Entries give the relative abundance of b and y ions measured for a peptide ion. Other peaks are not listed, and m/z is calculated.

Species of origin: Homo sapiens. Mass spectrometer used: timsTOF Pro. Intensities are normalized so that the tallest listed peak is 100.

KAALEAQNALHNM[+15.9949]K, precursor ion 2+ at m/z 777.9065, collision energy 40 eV
271.176 16 b3
294.148 41 y2
384.261 100 b4
408.191 33 y3
513.303 43 b5
545.250 40 y4
584.340 29 b6
658.334 63 y5
712.399 33 b7
729.371 14 y6
826.442 27 b8
843.414 50 y7
897.479 7 b9
1010.563 61 b10
1042.510 26 y9
1147.622 31 b11
1171.552 36 y10
1284.636 22 y11

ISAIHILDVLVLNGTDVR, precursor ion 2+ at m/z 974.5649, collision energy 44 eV
272.160 34 b3
274.187 28 y2
385.245 11 b4
389.214 34 y3
522.303 81 b5
547.283 49 y5
635.388 100 b6
661.326 28 y6
748.472 35 b7
774.410 5 y7
863.499 21 b8
873.479 15 y8
962.567 38 b9
986.563 17 y9
1075.651 10 b10
1085.631 25 y10
1174.719 22 b11
1200.658 49 y11
1287.803 10 b12
1313.742 29 y12
1426.826 9 y13
1563.885 18 y14

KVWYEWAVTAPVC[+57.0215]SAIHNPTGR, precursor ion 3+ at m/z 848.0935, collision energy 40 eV
333.188 55 y3
341.175 38 y6++
414.250 24 b3
430.241 65 y4
446.721 47 b6++
476.752 42 y9++
482.240 25 b7++
531.774 53 b8++
544.284 56 y5
556.767 37 y10++
577.313 17 b4
582.298 54 b9++
606.301 7 y11++
617.816 56 b10++
654.828 77 y12++
681.343 69 y6
690.346 41 y13++
706.356 100 b5
715.877 34 b12++
740.870 49 y14++
790.404 91 y15++
794.427 59 y7
825.923 31 y16++
839.408 28 b14++
865.464 26 y8
892.435 29 b6
918.962 17 y17++
931.469 28 b16++
952.496 46 y9
963.472 32 b7
983.484 34 y18++
999.998 57 b17++
1057.020 28 b18++
1062.541 17 b8
1065.015 29 y19++
1105.546 31 b19++
1112.527 21 y10
1158.055 28 y20++
1163.588 55 b9
1207.589 30 y21++
1211.595 29 y11
1234.625 33 b10
1308.648 41 y12
1379.685 36 y13

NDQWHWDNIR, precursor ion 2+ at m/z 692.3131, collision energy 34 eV
288.203 53 y2
358.136 23 b3
402.246 32 y3
517.273 62 y4
544.215 18 b4
681.274 40 b5
703.352 58 y5
840.411 100 y6
867.353 23 b6
982.380 22 b7
1026.490 7 y7
1154.549 17 y8

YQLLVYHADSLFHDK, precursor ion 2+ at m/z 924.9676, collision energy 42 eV
262.140 31 y2
292.129 51 b2
399.199 95 y3
405.213 100 b3
518.297 35 b4
546.267 34 y4
617.366 51 b5
659.351 31 y5
746.383 41 y6
780.429 62 b6
861.410 44 y7
917.488 11 b7
932.447 48 y8
988.525 28 b8
1069.506 38 y9
1103.552 21 b9
1190.584 12 b10
1232.569 34 y10
1303.668 13 b11
1331.638 31 y11
1444.722 11 y12
1450.737 17 b12
1557.806 16 y13

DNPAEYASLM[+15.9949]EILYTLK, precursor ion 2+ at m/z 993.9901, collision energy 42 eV
327.130 59 b3
361.245 100 y3
398.167 57 b4
524.308 90 y4
637.392 93 y5
690.273 38 b6
750.476 40 y6
761.310 97 b7
879.519 78 y7
961.426 31 b9
1139.638 60 y9
1226.670 15 y10
1297.707 54 y11
1460.771 47 y12

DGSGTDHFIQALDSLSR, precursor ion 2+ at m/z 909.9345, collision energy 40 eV
462.267 100 y4
533.184 40 b6
577.294 66 y5
670.243 40 b7
690.378 58 y6
761.415 70 y7
817.311 22 b8
889.474 44 y8
930.395 10 b9
1002.558 36 y9
1149.626 20 y10
1286.685 39 y11
1401.712 36 y12

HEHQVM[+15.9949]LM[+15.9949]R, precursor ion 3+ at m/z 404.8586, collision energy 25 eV
202.587 86 b3++
266.617 78 b4++
267.109 100 b2
316.151 65 b5++
322.154 19 y2
389.669 97 b6++
404.168 86 b3
435.238 67 y3
473.733 29 y7++
532.226 60 b4
582.274 58 y4
631.295 89 b5
778.330 15 b6
809.401 8 y6

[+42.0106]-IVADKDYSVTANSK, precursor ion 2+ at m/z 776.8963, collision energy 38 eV
234.145 40 y2
326.207 13 b3
348.188 37 y3
419.225 59 y4
520.273 100 y5
569.329 18 b5
619.341 46 y6
684.356 38 b6
706.373 74 y7
869.436 33 y8
984.463 17 y9
1112.558 35 y10
1134.568 22 b10
1298.622 22 y12

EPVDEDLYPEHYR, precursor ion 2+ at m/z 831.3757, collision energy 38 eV
227.103 36 b2
326.171 30 b3
338.182 19 y2
441.198 26 b4
475.241 21 y3
570.241 21 b5
604.284 18 y4
685.268 21 b6
701.337 100 y5
798.352 21 b7
864.400 50 y6
961.415 11 b8
977.484 21 y7
1092.511 4 y8
1187.510 8 b10
1221.553 29 y9
1336.580 22 y10
1532.702 4 y12

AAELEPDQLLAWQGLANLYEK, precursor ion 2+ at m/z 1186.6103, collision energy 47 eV
272.124 93 b3
276.155 31 y2
385.208 14 b4
439.219 36 y3
514.251 100 b5
552.303 30 y4
666.346 53 y5
726.330 6 b7
737.383 15 y6
850.467 15 y7
854.389 40 b8
907.488 43 y8
967.473 12 b9
1035.547 39 y9
1080.557 15 b10
1151.594 28 b11
1221.626 36 y10
1292.663 43 y11
1405.747 27 y12
1465.732 43 b13
1518.832 15 y13

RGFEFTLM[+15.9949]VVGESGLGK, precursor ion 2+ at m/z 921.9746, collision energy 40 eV
374.240 49 y4
461.272 100 y5
490.241 44 b4
647.336 76 y7
738.357 9 b6
845.473 48 y9
851.441 47 b7
1382.677 42 b12
1526.731 32 b14

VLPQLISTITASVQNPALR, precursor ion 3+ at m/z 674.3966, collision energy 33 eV
288.203 18 y2
310.213 10 b3
359.240 13 y3
399.235 19 y7++
438.271 9 b4
442.751 22 y8++
456.293 47 y4
478.270 15 y9++
551.355 24 b5
570.336 36 y5
664.439 16 b6
698.394 100 y6
751.471 4 b7
792.459 9 y15++
797.463 31 y7
852.519 20 b8
856.489 20 y16++
884.495 38 y8
905.015 19 y17++
955.532 19 y9
965.603 17 b9
1056.580 19 y10
1066.651 5 b10
1169.664 3 y11
1357.743 9 y13
1470.828 9 y14